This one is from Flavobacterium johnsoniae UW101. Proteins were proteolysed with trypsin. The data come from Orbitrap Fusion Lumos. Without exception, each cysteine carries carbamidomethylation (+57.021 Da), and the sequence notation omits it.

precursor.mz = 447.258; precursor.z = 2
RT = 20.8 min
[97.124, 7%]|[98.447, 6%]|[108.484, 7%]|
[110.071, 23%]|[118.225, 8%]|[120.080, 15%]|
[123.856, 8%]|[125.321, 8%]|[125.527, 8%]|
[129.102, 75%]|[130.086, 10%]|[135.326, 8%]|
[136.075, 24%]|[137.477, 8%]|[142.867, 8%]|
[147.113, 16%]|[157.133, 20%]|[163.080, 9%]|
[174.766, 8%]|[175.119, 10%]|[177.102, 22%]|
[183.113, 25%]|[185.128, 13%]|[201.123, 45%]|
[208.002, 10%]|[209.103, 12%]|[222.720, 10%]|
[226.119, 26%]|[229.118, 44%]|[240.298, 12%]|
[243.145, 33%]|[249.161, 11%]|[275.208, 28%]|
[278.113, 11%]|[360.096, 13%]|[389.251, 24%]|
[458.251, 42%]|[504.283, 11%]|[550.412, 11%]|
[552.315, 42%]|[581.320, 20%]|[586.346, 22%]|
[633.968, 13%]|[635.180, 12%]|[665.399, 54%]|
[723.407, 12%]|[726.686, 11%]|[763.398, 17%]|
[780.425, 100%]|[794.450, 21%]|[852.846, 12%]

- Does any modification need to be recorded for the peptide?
  The answer is no.

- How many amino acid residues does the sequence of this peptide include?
  It has 7 residues.

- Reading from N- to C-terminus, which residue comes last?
  It is lysine (K).

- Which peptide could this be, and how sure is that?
  #1 IDLYNKK (0.85)
#2 LDLYNKK (0.15)
The sequence fits with Ile and with Leu.

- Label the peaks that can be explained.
  129.10 (y1-H2O), 130.09 (y1-NH3), 136.08 (immonium Y), 147.11 (y1), 201.12 (a2), 229.12 (b2), 275.21 (y2), 389.25 (y3), 552.32 (y4), 665.40 (y5), 763.40 (y6-NH3), 780.43 (y6)

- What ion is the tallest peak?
  mz=780.425; ion=y6; description=the last 6 residues (DLYNKK), charge 1+

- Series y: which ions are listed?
  y1, y2, y3, y4, y5 and y6.